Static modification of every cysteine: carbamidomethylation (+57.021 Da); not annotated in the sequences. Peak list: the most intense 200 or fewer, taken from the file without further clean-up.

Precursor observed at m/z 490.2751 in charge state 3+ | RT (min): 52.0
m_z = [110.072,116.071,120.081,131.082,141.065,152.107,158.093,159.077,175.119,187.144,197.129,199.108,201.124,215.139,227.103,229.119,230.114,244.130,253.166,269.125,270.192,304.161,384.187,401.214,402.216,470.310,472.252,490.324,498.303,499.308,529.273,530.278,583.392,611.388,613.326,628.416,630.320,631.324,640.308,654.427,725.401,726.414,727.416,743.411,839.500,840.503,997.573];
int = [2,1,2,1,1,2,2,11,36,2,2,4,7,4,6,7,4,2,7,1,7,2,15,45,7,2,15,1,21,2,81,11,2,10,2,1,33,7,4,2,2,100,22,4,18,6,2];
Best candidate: IRVELDLTGAPER [99%]
Elemental formula: C63H109N19O21
Residues the ladder does not order: I1-R2, V3-E4
Labelled peaks: [(131.082, "TG-CO internal"), (141.065, "TG-H2O internal"), (158.093, "y1-NH3"), (159.077, "TG internal"), (175.119, "y1"), (187.144, "LT-CO internal"), (197.129, "LT-H2O internal"), (199.108, "PE-CO internal"), (201.124, "VE-CO internal"), (215.139, "LT internal"), (227.103, "PE internal"), (229.119, "VE internal"), (230.114, "TGA internal"), (253.166, "b2-NH3"), (270.192, "b2"), (304.161, "y2"), (384.187, "y3-NH3"), (401.214, "y3"), (402.216, "y3 isotope"), (470.310, "a4"), (472.252, "y4"), (498.303, "b4"), (499.308, "b4 isotope"), (529.273, "y5"), (530.278, "y5 isotope"), (583.392, "a5"), (611.388, "b5"), (630.320, "y6"), (631.324, "y6 isotope"), (725.401, "y7-H2O"), (726.414, "b6"), (727.416, "b6 isotope"), (743.411, "y7"), (839.500, "b7"), (840.503, "b7 isotope"), (997.573, "b9")]

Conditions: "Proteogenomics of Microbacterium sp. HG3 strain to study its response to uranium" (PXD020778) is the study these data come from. Sample origin: Microbacterium sp. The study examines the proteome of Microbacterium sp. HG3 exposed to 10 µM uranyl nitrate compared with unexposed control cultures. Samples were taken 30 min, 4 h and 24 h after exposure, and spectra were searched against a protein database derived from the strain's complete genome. Conditions of this sample: strain: HG3. Digestion of the proteins employed trypsin. Spectrometer: Q Exactive HF.